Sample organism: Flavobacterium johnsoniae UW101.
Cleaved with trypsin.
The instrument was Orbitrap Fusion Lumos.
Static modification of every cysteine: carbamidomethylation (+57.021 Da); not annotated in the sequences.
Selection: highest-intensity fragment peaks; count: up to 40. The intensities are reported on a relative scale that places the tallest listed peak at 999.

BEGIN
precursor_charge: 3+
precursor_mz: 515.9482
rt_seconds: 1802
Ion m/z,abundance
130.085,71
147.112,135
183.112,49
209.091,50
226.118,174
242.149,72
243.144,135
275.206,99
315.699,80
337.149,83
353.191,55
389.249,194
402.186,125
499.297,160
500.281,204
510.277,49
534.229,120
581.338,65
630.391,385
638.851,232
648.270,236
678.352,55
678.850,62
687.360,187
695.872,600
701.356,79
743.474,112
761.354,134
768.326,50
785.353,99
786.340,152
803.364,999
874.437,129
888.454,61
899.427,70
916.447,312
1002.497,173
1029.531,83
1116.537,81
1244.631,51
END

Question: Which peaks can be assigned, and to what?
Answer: 147.11 -> y1, 275.21 -> y2, 389.25 -> y3, 630.39 -> y5, 315.70 -> y5 2+, 743.47 -> y6, 581.34 -> y9 2+, 638.85 -> y10 2+, 695.87 -> y11 2+, 803.36 -> b6, 402.19 -> b6 2+, 916.45 -> b7, 1029.53 -> b8, 130.09 -> y1-NH3, 499.30 -> y4-H2O, 500.28 -> y4-NH3, 687.36 -> y11-NH3 2+, 785.35 -> b6-H2O, 786.34 -> b6-NH3, 899.43 -> b7-NH3, 242.15 -> a2, 888.45 -> a7, 510.28 -> parent-NH3 3+, 243.14 -> internal-NK, 534.23 -> internal-DRFD

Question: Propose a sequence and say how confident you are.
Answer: [Acetyl]-LNDRFDILQNKK
Certainty: 90%
Close rivals: -

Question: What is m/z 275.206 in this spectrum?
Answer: Ion y2 is the peak at m/z 275.206: the last 2 residues (KK), charge 1+.

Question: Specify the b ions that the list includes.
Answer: b6, b7 and b8.

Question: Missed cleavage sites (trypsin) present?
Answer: 2: after R4 and K11.

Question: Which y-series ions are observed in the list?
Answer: y1, y2, y3, y5, y6, y9, y10 and y11.